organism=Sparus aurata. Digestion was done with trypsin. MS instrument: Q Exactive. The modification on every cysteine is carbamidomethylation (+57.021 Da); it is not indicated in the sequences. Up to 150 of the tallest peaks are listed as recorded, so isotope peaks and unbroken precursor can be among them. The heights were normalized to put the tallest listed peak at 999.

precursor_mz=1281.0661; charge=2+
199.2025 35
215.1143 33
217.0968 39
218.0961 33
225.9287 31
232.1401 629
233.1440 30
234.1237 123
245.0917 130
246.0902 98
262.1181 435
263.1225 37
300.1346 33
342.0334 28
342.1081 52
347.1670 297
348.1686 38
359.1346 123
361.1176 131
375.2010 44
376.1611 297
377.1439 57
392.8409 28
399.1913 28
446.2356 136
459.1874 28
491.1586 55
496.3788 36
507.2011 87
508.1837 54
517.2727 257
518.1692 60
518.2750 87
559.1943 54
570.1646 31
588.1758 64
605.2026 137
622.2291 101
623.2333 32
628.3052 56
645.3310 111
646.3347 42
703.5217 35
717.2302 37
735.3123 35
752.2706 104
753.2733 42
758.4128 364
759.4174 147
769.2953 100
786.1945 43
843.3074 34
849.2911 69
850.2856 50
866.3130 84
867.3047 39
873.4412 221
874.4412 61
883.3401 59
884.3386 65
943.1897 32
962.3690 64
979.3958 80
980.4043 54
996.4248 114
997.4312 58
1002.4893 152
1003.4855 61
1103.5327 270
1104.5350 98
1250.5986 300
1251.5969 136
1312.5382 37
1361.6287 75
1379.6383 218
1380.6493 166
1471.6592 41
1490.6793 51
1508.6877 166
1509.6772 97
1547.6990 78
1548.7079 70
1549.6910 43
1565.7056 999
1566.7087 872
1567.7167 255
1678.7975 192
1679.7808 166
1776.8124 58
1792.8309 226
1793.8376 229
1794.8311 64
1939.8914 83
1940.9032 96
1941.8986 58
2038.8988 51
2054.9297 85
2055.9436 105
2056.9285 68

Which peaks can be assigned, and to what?
232.1401: y2 +GR
347.1670: y3 +D
446.2356: y4 +V
517.2727: y5 +A
645.3310: y6 +Q
758.4128: y7 +L
873.4412: y8 +D
1002.4893: y9 +E
1103.5327: y10 +T
1250.5986: y11 +F
1379.6383: y12 +E
1508.6877: y13 +E
1565.7056: y14 +G
1678.7975: y15 +I
1792.8309: y16 +N
1939.8914: y17 +F
2054.9297: y18 +D
262.1181: b2 +NF
376.1611: b3 +N
507.2011: b4 +M
622.2291: b5 +D
769.2953: b6 +F
883.3401: b7 +N
996.4248: b8 +I
215.1143: y2-NH3
628.3052: y6-NH3
1361.6287: y12-H2O
1490.6793: y13-H2O
1547.6990: y14-H2O
245.0917: b2-NH3
359.1346: b3-NH3
605.2026: b5-NH3
752.2706: b6-NH3
866.3130: b7-NH3
979.3958: b8-NH3
234.1237: a2
218.0961: internal NM-CO
246.0902: internal NM
361.1176: internal NMD
375.2010: internal FNI
377.1439: internal DFN
508.1837: internal FNMD
233.1440: y2 13C
263.1225: b2 13C
348.1686: y3 13C
518.2750: y5 13C
623.2333: b5 13C
646.3347: y6 13C
753.2733: b6-NH3 13C
759.4174: y7 13C
874.4412: y8 13C
884.3386: b7 13C
980.4043: b8-NH3 13C
997.4312: b8 13C
1003.4855: y9 13C
1104.5350: y10 13C
1251.5969: y11 13C
1380.6493: y12 13C
1548.7079: y14-H2O 13C
1566.7087: y14 13C
1567.7167: y14 13C2
1793.8376: y16 13C
1794.8311: y16 13C2
1940.9032: y17 13C
1941.8986: y17 13C2
2055.9436: y18 13C

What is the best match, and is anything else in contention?
NFNMDFNIGEEFTEDLQAVDGR
Confidence: confident, 99%

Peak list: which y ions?
y2, y3, y4, y5, y6, y7, y8, y9, y10, y11, y12, y13, y14, y15, y16, y17 and y18.